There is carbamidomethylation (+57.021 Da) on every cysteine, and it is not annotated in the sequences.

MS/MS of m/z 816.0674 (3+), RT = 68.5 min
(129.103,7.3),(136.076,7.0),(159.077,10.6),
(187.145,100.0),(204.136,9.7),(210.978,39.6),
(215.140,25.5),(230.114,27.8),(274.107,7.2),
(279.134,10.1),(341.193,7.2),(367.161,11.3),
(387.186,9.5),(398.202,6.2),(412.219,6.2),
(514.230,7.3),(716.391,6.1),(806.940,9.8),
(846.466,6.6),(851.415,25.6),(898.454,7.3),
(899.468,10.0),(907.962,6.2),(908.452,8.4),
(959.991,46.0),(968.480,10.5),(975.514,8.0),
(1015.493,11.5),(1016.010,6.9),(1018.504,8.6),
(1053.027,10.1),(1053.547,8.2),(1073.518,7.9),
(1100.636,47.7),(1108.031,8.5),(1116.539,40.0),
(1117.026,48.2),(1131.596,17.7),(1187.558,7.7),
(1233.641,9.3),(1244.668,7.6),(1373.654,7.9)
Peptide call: TLSDNTLSQIADIADRFDEHGK
Confidence: highly likely, 90%
Other candidates: none
Elemental formula: C103H164N30O39
Calculated mass: 2445.1772 Da
Precursor error: +1.3 ppm
Share of listed intensity explained: 36%
Bonds covered: 7 of 21
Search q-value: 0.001
Protein match: Kinesin (BruAb1_1029, Q57DA5)
Protein positions: 1175-1196
Residues the ladder does not order: T1-L2, S3-D4, N5-T6, S8-I10, A11-E19, G21-K22
Peak annotations: y(1)-18 (129.103), a(2) (187.145), y(2) (204.136), b(2) (215.140), y(3) (341.193), y(15)(2+) (851.415), y(16)(2+) (907.962), y(18)(2+) (1015.493), y(20)-17(2+) (1108.031), y(20)(2+) (1116.539), y(12) (1373.654)
Probably mixed in: ASDLIIIDDLASADAK (2+, m/z 815.93): b(2) (159.077), b(3) (274.107), b(4) (387.186), y(10) (1018.504), y(11) (1131.596)

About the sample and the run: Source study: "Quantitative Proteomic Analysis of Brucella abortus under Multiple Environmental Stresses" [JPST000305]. Species sampled: Brucella abortus. Experimental condition: strain: 104-M; material: cells. The peptides come from proteins digested with trypsin. Data were collected on Q Exactive.